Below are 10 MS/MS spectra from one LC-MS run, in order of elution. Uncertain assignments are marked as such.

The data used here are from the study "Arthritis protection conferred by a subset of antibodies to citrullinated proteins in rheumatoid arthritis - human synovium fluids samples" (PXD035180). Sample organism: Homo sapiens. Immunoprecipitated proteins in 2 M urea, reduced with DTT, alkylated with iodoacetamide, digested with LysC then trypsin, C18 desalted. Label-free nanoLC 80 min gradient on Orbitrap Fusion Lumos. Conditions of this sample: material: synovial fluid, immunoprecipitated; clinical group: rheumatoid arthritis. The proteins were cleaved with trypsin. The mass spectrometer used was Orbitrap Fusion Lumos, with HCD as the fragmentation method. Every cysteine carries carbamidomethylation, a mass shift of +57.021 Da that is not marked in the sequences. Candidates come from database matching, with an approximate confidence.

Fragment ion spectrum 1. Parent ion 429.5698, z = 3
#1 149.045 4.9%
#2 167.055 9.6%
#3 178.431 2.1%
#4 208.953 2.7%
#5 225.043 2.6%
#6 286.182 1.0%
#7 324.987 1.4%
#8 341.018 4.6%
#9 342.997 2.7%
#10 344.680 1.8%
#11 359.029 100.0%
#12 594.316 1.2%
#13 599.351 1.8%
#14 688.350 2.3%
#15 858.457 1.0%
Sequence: VSNKGLPSS[+27.9949]IEK (very weak, 20%) / VSNKGLPS[+27.9949]SIEK (very weak, 20%) / something else (weak, 60%)
The doubt is over which residue is modified.
Fragment annotation for the first candidate: y6 = 688.350 | y6++ = 344.680 | y8 +GL = 858.457 | y11++ +SNK = 594.316 | b6 = 599.351

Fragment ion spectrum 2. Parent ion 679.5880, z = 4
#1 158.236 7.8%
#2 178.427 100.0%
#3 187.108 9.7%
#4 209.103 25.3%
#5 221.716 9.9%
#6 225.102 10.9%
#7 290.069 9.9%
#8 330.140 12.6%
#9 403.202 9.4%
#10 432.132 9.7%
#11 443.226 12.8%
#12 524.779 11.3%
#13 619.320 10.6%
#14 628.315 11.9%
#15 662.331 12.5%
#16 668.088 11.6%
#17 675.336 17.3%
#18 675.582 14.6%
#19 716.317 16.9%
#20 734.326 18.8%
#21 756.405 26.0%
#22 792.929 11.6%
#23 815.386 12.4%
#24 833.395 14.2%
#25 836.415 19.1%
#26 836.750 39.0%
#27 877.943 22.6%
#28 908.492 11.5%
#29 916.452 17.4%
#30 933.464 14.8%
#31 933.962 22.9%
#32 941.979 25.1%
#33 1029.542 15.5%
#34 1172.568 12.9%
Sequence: AHYGGFTVQNEANKYQIS[+27.9949]VNKYR (very weak, 20%) / AHYGGFTVQNEANK[+27.9949]YQISVNKYR (very weak, 10%) / AHYGGFTVQNEANKYQISVNK[+27.9949]YR (very weak, 5%) / something else (moderate, 65%)
The doubt is over which residue is modified.
Fragment annotation for the first candidate: y12++ = 756.405 | y14++ +NE = 877.943 | y15++ +Q = 941.979 | y15+++ = 628.315 | y21+++ = 836.415 | b2 +AH = 209.103 | b7 = 734.326 | b8 +V = 833.395 | y15-NH3++ = 933.464 | b7-H2O = 716.317 | b8-H2O = 815.386 | precursor-NH3++++ = 675.336 | int TVQN = 443.226 | precursor-NH3++++ isotope = 675.582 | y21+++ isotope = 836.750 | y15-NH3++ isotope = 933.962

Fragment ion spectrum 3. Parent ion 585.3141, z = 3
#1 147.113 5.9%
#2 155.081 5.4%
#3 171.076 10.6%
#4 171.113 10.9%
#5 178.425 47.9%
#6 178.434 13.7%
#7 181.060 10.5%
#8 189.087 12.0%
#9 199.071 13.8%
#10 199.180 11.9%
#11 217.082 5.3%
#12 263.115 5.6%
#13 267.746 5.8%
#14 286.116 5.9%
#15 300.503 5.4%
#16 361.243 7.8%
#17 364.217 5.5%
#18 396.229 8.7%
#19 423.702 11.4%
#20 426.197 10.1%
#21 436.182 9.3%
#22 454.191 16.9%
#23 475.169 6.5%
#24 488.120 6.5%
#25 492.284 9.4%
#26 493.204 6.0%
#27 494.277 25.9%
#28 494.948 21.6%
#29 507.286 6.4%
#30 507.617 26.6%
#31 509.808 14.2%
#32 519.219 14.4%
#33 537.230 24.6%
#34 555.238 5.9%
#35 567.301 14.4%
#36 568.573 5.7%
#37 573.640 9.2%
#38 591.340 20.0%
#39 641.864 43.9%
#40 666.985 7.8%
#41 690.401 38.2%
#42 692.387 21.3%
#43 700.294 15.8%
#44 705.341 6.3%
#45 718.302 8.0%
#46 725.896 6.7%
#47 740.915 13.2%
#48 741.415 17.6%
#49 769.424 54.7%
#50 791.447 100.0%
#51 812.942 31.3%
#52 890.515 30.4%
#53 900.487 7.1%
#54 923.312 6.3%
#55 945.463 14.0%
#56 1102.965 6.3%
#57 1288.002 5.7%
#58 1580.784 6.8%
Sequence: ESGPTTYKVTS[+27.9949]TLTIK (weak, 55%) / ESGPTTYKVTST[+27.9949]LTIK (very weak, 30%) / something else (very weak, 15%)
The doubt is over which residue is modified.
Fragment annotation for the first candidate: y1 +K = 147.113 | y3 +TI = 361.243 | y6 +S[+27.9949]TL = 690.401 | y7 +T = 791.447 | y7++ = 396.229 | y8 +V = 890.515 | y9++ +K = 509.808 | y10++ +Y = 591.340 | y11++ +T = 641.864 | y12++ +T = 692.387 | y13++ +P = 740.915 | y13+++ = 494.277 | y14++ +G = 769.424 | y15++ +S = 812.942 | b2 +ES = 217.082 | b2-H2O = 199.071 | b5-H2O = 454.191 | b6-H2O = 555.238 | b7-H2O = 718.302 | b8-H2O++ = 423.702 | b9-H2O = 945.463 | a2 = 189.087 | int GP = 155.081 | y13++ isotope = 741.415

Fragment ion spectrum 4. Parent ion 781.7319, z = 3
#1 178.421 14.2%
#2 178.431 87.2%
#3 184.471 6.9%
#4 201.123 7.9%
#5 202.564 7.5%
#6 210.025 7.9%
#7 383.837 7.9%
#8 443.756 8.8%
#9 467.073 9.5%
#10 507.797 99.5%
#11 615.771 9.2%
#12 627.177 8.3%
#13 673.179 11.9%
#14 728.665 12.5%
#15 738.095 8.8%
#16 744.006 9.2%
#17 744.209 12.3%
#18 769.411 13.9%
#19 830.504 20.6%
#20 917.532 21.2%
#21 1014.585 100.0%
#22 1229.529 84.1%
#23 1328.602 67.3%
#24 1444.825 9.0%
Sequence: no peptide assigned

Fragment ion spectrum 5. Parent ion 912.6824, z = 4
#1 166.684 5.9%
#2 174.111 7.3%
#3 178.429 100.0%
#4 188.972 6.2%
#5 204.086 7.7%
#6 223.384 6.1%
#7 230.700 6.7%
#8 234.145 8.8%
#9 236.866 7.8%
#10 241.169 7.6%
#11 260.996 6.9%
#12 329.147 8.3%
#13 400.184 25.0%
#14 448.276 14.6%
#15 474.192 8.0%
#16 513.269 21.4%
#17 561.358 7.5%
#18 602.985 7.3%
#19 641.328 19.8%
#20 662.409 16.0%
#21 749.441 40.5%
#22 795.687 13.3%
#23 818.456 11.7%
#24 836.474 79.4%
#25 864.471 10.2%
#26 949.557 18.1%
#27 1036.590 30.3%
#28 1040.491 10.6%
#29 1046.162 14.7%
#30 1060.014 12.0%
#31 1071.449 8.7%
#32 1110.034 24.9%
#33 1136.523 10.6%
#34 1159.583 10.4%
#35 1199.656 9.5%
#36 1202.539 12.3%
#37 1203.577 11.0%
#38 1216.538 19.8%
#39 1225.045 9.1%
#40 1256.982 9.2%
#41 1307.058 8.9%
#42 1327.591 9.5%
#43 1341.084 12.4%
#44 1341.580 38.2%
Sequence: VDNALQSGNSQESVTEQDSKDS[+27.9949]TYSLSSTLTLSK (very weak, 10%) / VDNALQSGNSQESVTEQDS[+27.9949]KDSTYSLSSTLTLSK (very weak, 10%) / VDNALQSGNSQESVTEQDSK[+27.9949]DSTYSLSSTLTLSK (very weak, 10%) / VDNALQSGNSQESVTEQDSKDST[+27.9949]YSLSSTLTLSK (very weak, 5%) / something else (moderate, 65%)
The doubt is over which residue is modified.
Fragment annotation for the first candidate: y2 +SK = 234.145 | y4 +TL = 448.276 | y5 +L = 561.358 | y6 +T = 662.409 | y7 +S = 749.441 | y8 +S = 836.474 | y9 +L = 949.557 | y10 +S = 1036.590 | y11 +Y = 1199.656 | y20++ = 1110.034 | b3 +VDN = 329.147 | b4 +A = 400.184 | b5 +L = 513.269 | b6 +Q = 641.328 | b23++ = 1225.045 | y8-H2O = 818.456 | b25-H2O++ = 1341.084 | b25-NH3++ = 1341.580

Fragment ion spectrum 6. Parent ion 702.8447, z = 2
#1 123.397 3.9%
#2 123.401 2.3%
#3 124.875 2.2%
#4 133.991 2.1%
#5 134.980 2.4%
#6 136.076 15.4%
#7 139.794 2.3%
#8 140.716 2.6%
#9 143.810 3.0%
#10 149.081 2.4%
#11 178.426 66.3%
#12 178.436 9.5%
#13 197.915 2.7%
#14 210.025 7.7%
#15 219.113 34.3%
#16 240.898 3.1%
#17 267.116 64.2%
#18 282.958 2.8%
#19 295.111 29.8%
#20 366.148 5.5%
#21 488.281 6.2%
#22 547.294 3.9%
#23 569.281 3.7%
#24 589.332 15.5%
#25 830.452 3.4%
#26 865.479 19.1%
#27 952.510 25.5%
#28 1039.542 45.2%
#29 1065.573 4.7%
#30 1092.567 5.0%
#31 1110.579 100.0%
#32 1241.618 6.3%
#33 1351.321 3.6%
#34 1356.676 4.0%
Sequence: YMASSYLTLT[+27.9949]AR (strong, 85%) / something else (very weak, 15%)
Fragment annotation: y4 = 488.281 | y5 +T = 589.332 | y7 +YL = 865.479 | y8 +S = 952.510 | y9 +S = 1039.542 | y10 +A = 1110.579 | y11 +M = 1241.618 | b2 +YM = 295.111 | b3 +A = 366.148 | y10-H2O = 1092.567 | a2 = 267.116 | Imm-Y = 136.076

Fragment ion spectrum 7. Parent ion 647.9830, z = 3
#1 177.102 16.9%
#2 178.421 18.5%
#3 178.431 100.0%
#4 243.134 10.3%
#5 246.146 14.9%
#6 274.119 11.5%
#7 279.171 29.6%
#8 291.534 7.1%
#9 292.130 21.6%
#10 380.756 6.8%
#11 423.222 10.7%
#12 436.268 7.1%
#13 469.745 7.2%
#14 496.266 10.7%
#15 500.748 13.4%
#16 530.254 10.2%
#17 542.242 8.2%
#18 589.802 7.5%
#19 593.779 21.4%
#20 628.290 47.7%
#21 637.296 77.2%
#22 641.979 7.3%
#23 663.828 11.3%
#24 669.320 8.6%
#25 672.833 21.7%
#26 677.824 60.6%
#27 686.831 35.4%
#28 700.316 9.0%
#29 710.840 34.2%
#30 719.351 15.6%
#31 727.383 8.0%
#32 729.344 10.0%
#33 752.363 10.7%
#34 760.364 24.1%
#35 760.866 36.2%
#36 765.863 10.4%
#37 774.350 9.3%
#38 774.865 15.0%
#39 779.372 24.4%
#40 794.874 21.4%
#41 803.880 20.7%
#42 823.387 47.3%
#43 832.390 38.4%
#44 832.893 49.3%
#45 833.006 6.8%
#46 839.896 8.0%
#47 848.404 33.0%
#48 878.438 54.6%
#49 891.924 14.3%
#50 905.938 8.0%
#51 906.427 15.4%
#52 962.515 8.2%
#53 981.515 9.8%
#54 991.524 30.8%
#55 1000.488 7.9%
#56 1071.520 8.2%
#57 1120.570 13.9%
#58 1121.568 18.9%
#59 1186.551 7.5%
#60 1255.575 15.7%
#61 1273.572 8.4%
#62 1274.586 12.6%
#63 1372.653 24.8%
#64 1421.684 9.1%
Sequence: KGHIYQGSEADSVFSGFL (very strong, 99%)
Fragment annotation: y2 +FL = 279.171 | y4 +SG = 423.222 | b4 = 436.268 | b6 +YQ = 727.383 | b9 +GSE = 1000.488 | b9++ = 500.748 | b10 +A = 1071.520 | b11 +D = 1186.551 | b11++ = 593.779 | b12 +S = 1273.572 | b12++ = 637.296 | b13 +V = 1372.653 | b13++ = 686.831 | b14++ +F = 760.364 | b15++ +S = 803.880 | b16++ +G = 832.390 | b12-H2O = 1255.575 | b12-H2O++ = 628.290 | b13-H2O++ = 677.824 | b15-H2O++ = 794.874 | b16-H2O++ = 823.387 | precursor-H2O+++ = 641.979 | int YQ = 292.130 | b14++ isotope = 760.866 | b16++ isotope = 832.893 | b12 isotope = 1274.586

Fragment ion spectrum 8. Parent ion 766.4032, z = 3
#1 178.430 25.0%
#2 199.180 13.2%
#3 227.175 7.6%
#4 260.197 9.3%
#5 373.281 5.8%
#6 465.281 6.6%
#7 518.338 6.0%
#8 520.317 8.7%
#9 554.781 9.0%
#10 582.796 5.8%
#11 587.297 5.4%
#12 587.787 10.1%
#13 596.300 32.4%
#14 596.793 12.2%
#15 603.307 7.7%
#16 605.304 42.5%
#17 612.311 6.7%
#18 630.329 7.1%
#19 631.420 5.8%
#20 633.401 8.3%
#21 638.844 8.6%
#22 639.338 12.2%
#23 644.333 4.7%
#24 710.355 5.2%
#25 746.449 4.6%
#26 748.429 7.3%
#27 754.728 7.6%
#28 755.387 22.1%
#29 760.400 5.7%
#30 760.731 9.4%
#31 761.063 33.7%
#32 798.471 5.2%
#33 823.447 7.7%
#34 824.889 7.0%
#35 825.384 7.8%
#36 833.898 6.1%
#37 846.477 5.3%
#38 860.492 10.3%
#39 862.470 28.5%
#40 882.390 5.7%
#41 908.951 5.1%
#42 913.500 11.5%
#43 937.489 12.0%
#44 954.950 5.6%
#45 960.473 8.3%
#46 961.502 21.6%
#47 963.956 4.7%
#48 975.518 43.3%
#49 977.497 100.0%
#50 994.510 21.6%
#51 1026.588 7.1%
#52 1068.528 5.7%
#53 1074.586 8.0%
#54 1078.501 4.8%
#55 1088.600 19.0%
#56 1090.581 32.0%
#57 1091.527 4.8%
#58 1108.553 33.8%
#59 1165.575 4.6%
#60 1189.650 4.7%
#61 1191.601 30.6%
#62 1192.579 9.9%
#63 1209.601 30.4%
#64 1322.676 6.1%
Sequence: none found

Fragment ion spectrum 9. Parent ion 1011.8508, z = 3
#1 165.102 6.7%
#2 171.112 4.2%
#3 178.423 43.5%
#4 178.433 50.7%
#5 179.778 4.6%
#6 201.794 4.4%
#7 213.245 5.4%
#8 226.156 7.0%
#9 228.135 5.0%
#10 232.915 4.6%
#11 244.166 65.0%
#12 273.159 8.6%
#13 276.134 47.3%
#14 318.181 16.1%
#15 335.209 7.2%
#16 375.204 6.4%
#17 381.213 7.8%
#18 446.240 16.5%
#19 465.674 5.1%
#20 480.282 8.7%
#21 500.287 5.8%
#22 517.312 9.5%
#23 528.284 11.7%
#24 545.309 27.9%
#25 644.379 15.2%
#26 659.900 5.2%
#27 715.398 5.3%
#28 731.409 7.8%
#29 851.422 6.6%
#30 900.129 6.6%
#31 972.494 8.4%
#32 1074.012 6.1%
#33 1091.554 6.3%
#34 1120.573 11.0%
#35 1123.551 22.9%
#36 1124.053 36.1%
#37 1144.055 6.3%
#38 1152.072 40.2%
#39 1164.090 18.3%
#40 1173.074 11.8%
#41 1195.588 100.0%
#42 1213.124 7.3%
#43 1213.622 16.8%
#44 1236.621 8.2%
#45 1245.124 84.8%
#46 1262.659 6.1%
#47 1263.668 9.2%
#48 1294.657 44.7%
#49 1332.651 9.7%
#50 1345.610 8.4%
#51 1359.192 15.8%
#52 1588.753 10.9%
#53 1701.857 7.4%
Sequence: GLFQVVSGGM[+15.9949]VLQLQQGDQVW[+31.9898]VEKDPK (moderate, 80%) / something else (very weak, 20%)
Fragment annotation: y2 +PK = 244.166 | y6 = 715.398 | y11 = 1332.651 | y13 +QQ = 1588.753 | y14 +L = 1701.857 | y14++ = 851.422 | y19++ = 1123.551 | y20++ +G = 1152.072 | y21++ +S = 1195.588 | y22++ +V = 1245.124 | y23++ +V = 1294.657 | b2 +GL = 171.112 | b3 +F = 318.181 | b4 +Q = 446.240 | b5 +V = 545.309 | b6 +V = 644.379 | b7 +S = 731.409 | b11 = 1091.554 | y2-H2O = 226.156 | y22-CH4SO++ = 1213.124 | y23-CH4SO++ = 1262.659 | b5-NH3 = 528.284 | a5 = 517.312 | int QV = 228.135 | int FQ = 276.134 | int FQV = 375.204 | y19++ isotope = 1124.053 | y22-CH4SO++ isotope = 1213.622

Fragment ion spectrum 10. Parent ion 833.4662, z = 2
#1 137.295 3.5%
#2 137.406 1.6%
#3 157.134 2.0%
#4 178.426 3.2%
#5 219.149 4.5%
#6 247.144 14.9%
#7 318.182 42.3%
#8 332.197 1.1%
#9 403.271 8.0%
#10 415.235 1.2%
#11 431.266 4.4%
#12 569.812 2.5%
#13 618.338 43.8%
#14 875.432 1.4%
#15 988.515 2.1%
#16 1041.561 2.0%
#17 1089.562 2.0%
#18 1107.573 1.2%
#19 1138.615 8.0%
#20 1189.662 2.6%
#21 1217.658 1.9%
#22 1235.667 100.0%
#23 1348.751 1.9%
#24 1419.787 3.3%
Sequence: VFAIPPSFAS[+27.9949]IFLTK (very weak, 15%) / VFAIPPS[+27.9949]FASIFLTK (very weak, 15%) / VFAIPPSFASIFLT[+27.9949]K (very weak, 10%) / something else (weak, 60%)
The doubt is over which residue is modified.
Fragment annotation for the first candidate: y9 = 1041.561 | y10 +P = 1138.615 | y10++ = 569.812 | y11 +P = 1235.667 | y11++ = 618.338 | y12 +I = 1348.751 | y13 +A = 1419.787 | b2 +VF = 247.144 | b3 +A = 318.182 | b4 +I = 431.266 | y11-H2O = 1217.658 | a2 = 219.149 | a4 = 403.271 | int FAI = 332.197